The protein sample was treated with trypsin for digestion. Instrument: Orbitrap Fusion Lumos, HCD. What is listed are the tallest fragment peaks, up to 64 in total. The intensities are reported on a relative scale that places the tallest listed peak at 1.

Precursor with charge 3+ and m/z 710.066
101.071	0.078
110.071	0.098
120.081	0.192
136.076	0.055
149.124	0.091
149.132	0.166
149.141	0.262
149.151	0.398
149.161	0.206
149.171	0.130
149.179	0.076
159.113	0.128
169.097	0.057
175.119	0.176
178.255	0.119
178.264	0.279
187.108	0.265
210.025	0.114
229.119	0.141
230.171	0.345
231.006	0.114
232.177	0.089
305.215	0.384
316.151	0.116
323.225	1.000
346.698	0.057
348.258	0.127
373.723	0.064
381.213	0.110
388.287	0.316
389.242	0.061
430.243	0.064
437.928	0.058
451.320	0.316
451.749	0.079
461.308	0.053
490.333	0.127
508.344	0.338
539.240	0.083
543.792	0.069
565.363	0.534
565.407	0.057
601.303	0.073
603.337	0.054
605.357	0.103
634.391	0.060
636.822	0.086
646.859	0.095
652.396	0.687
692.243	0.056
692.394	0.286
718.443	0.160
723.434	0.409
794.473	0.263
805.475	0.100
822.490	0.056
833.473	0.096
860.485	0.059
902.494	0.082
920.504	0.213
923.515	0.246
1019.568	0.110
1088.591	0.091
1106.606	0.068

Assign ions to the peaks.
cleaved tag 305.22
int(SVE) 316.15
b4^2 346.70
y1 451.32
b6-18^2 451.75
y2-18 490.33
y2 508.34
y3 565.36
b9^2 603.34
int(DGK(tmtpro)) 605.36
y4-18 634.39
y4 652.40
b4 692.39
int(DGK(tmtpro)I) 718.44
y5 723.43
y6 794.47
b5 805.48
b6-18 902.49
b6 920.50
y7 923.52
b7 1019.57
b8-18 1088.59
b8 1106.61

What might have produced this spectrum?
SDGK(tmtpro)IDVSVEAASGGK(tmtpro)
Match probability: 99%

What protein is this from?
Dihydrolipoyl dehydrogenase, mitochondrial (Dld, O08749), residues 285 to 300.